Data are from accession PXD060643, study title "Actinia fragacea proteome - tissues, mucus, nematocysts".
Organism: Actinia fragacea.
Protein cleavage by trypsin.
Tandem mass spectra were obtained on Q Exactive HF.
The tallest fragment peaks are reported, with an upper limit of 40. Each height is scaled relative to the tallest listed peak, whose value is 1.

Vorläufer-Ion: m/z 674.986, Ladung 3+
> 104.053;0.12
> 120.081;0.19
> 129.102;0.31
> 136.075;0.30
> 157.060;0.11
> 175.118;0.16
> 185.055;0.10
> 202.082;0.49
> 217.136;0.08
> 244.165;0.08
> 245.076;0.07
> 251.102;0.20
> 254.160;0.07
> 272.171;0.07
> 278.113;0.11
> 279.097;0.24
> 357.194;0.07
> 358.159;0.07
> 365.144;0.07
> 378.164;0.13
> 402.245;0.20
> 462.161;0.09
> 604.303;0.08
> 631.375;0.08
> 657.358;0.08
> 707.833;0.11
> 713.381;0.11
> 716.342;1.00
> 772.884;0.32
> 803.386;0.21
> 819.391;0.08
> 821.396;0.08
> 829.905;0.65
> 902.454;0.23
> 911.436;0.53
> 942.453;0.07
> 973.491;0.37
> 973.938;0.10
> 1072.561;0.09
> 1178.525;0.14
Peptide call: NSYNLPRPMMTNSDLNR
Assignment confidence: 0.99
Molecular formula: C83H135N27O28S2
Calculated monoisotopic mass: 2021.9411 Da
Matched intensity: 64%
Protein match: 60S ribosomal protein L4-like (LOC116300912, A0A6P8IGA8)
Position in protein: 273-289
Neutral mass: 2021.936 Da
Order taken from the database: N1-S2, P6-R7, P8-M10, T11-N12, S13-D14, L15-N16
Peaks accounted for: 104.053 is imm. M, 136.075 is imm. Y, 175.118 is y1, 185.055 is b2-NH3, 202.082 is b2, 251.102 is internal-SY, 254.160 is internal-PR, 278.113 is internal-YN, 365.144 is b3, 402.245 is y3, 462.161 is b4-NH3, 604.303 is y5, 707.833 is y12-NH3 2+, 716.342 is y12 2+, 772.884 is y13 2+, 819.391 is y7, 821.396 is y14-NH3 2+, 829.905 is y14 2+, 911.436 is y15 2+, 1178.525 is y10
Probable co-eluting peptide: DYVAVEQEELR, charge 2, m/z 675.83; its peaks: 279.097 is b2, 378.164 is b3, 803.386 is y6, 902.454 is y7, 973.491 is y8, 1072.561 is y9